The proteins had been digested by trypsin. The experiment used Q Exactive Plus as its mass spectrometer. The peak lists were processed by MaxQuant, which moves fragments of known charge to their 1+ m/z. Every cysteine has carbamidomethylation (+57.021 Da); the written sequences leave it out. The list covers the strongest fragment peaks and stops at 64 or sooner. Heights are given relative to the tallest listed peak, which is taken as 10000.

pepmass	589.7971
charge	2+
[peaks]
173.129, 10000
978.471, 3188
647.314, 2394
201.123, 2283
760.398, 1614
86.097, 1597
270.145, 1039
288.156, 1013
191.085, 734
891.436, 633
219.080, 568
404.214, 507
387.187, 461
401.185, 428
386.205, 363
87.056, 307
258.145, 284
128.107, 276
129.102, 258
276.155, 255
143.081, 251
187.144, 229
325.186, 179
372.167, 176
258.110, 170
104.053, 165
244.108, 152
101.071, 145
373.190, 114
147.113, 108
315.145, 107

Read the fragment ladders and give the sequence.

The precursor is at m/z 589.7971, its charge is 2+, and its neutral mass is 1177.580 Da.

y series, read from the C-terminus, beginning at water plus a proton (19.018):
y1 147.113: +128.095 = K
y2 276.155: +129.042 = E
y3 404.214: +128.059 = Q
y5 647.314: +243.100 = a gap that may be D + Q, or E + N, or G + W (this step gives no order)
y6 760.398: +113.084 = L/I
y7 891.436: +131.038 = M
y8 978.471: +87.035 = S
Between the last y ion and the whole peptide (MH+): 200.12 = a gap that may be L/I + S, or T + V (this step gives no order)

We read the b series from the N-terminus, starting from a proton (1.007):
b2 201.123: +200.116 = a gap that may be L/I + S, or T + V (this step gives no order)
b3 288.156: +87.033 = S

What the steps support is <gap 200.116>SML<gap 243.100>QEK; they leave the rest open. L stands for leucine or isoleucine, which have the same mass.

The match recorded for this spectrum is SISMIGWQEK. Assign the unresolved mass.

- SI: calculated 200.116, observed 200.116
- GW: calculated 243.101, observed 243.100
Calculated mass 1177.580 Da; observed 1177.580 Da.

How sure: confident
Peaks accounted for:
147.11 y1
276.16 y2
404.21 y3
647.31 y5
760.40 y6
891.44 y7
978.47 y8
201.12 b2
288.16 b3
129.10 y1-H2O
258.15 y2-H2O
386.21 y3-H2O
387.19 y3-NH3
270.15 b3-H2O
401.19 b4-H2O
173.13 a2
191.09 internal SM-CO
219.08 internal SM
244.11 internal GW
258.11 internal QE
315.15 internal WQ
372.17 internal GWQ
86.10 Imm-L/I
101.07 Imm-Q
104.05 Imm-M